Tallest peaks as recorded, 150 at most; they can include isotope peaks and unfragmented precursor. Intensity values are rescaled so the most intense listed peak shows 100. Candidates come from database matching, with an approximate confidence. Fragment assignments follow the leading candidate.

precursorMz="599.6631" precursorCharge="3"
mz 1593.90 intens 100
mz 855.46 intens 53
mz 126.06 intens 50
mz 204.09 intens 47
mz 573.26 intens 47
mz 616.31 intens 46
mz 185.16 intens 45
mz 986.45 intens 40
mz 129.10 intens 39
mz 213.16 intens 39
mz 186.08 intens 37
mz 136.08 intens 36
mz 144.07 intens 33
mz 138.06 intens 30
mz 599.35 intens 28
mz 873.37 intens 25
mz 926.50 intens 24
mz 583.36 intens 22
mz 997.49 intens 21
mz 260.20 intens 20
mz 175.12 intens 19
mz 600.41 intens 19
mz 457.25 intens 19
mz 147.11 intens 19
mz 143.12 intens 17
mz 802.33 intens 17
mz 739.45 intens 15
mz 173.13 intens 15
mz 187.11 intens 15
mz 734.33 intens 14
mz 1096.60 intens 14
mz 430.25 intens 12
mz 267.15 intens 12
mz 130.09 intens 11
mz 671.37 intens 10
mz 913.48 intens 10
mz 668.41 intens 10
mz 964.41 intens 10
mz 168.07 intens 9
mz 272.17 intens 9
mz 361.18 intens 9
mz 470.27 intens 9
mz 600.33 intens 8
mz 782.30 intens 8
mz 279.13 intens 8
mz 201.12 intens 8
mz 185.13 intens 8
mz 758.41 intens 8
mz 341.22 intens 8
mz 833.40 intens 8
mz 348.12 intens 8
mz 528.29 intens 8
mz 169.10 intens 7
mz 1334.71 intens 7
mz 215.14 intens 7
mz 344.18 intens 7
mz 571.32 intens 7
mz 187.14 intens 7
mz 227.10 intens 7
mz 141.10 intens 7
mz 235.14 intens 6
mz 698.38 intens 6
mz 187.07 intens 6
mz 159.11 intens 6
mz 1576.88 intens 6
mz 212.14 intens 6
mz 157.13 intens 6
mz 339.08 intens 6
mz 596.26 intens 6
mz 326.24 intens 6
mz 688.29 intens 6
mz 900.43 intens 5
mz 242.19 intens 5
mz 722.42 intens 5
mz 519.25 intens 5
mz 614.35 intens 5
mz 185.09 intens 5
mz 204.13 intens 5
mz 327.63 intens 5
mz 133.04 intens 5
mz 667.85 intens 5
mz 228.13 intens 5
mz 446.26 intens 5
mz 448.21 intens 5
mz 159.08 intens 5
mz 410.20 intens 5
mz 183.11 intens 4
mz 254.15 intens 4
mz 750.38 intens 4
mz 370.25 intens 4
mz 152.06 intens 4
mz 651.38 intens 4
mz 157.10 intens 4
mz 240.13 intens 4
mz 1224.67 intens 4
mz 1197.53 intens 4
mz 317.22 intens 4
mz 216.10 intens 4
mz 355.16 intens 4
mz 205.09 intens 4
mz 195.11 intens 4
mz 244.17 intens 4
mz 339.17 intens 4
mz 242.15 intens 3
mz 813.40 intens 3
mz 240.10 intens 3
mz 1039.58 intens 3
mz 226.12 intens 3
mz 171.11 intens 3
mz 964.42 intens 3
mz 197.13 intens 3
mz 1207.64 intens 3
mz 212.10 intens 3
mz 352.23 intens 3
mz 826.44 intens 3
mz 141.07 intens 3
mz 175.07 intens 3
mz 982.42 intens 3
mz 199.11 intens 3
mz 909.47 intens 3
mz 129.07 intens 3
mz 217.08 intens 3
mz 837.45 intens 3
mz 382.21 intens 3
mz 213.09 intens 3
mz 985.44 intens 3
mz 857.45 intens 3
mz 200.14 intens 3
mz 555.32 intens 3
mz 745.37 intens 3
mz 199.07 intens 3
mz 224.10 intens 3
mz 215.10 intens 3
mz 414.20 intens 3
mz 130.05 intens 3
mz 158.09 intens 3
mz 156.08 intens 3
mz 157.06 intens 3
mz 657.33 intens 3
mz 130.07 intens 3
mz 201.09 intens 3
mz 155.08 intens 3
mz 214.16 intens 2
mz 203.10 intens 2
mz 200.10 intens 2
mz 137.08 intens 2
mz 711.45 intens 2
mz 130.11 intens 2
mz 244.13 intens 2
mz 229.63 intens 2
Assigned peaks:
129.10: y(1)-H2O
130.09: y(1)-NH3
138.06: oxonium HexNAc fragment
144.07: oxonium HexNAc fragment
147.11: y(1)
168.07: oxonium HexNAc-2H2O
186.08: oxonium HexNAc-H2O
204.09: oxonium HexNAc
205.09: oxonium HexNAc isotope
226.12: GPA internal
242.15: GIA internal
242.19: b(2)
260.20: y(2)
339.17: PSGP internal
355.16: PAGE internal
370.25: b(3)
410.20: PSGPA internal
446.26: y(4)
614.35: y(6)
651.38: b(6)-NH3
667.85: b(14)^2+
668.41: b(6)
671.37: y(7)
711.45: a(7)
722.42: b(7)-NH3
739.45: b(7)
758.41: y(8)
855.46: y(9)
926.50: y(10)
1096.60: y(12)
1224.67: y(13)
1334.71: b(14)
1593.90: Y0
Ranking:
1. KLQQGIAPS[Glycan:O-HexNAc1]GPAGELK 90%
Error: -0.3 ppm | Backbone bonds with an ion: 11 of 15 | Source protein: Nucleobindin-2 (Nucb2, P81117) | Protein positions: 400-415 | Residues whose order the peaks leave open: K1-L2, G5-I6, P11-A12, G13-E14

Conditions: Species: Mus musculus. Sample conditions: strain: NOD; material: pancreatic islets. Digestion: trypsin. Analysis was carried out on timsTOF. Fragment peaks have been charge-reduced to 1+ wherever their charge could be determined.